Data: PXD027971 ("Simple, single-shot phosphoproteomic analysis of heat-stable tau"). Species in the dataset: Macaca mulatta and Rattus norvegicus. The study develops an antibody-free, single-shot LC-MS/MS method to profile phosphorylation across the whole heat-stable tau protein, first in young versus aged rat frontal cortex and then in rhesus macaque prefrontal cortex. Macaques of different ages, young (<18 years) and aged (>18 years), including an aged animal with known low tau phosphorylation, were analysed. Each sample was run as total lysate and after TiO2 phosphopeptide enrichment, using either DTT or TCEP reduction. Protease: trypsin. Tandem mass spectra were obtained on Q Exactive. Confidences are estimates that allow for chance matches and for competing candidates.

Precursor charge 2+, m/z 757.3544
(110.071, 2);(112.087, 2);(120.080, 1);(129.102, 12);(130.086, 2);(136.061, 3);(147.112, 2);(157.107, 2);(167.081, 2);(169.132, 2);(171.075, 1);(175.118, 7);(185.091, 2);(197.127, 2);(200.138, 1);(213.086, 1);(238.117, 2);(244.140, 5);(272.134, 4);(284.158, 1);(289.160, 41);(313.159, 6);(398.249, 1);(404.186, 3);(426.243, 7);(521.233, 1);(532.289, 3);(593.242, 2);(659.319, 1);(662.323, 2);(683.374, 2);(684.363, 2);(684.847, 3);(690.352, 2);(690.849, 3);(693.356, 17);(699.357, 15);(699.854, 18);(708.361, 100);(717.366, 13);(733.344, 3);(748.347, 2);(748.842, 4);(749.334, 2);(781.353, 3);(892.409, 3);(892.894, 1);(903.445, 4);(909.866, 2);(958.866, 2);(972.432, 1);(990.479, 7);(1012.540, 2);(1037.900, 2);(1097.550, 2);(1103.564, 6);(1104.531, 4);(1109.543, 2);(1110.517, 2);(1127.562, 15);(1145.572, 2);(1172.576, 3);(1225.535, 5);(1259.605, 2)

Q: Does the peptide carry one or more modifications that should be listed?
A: Yes. To be listed: phosphorylation on S3.

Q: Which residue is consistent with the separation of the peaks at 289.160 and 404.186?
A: That is a gap of 115.026, so it matches aspartate (D) (residue mass 115.027).

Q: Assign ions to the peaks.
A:
708.361	p-H3PO4++
289.160	y2+
1127.562	b11-H3PO4+
426.243	b4-H3PO4+
990.479	y9+
175.118	y1+
1103.564	y10+
313.159	b3-H3PO4+
244.140	b2+
1225.535	b11+
748.842	p-NH3++
903.445	y8+
272.134	y2-NH3+
733.344	y6+
404.186	y3+
1172.576	y11-H3PO4+
781.353	b7+
1110.517	b10+
112.087	immonium R-NH3
748.347	p-H2O++
593.242	b5-H2O+
1012.540	b10-H3PO4+
157.107	y1-H2O+
1259.605	y12-H3PO4+
683.374	b7-H3PO4+

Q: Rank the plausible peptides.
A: RSS[Phospho]ISGISLEDNR, 95%

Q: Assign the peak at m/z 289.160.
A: The peak at m/z 289.160 is y2+: the last 2 residues (NR), charge 1+.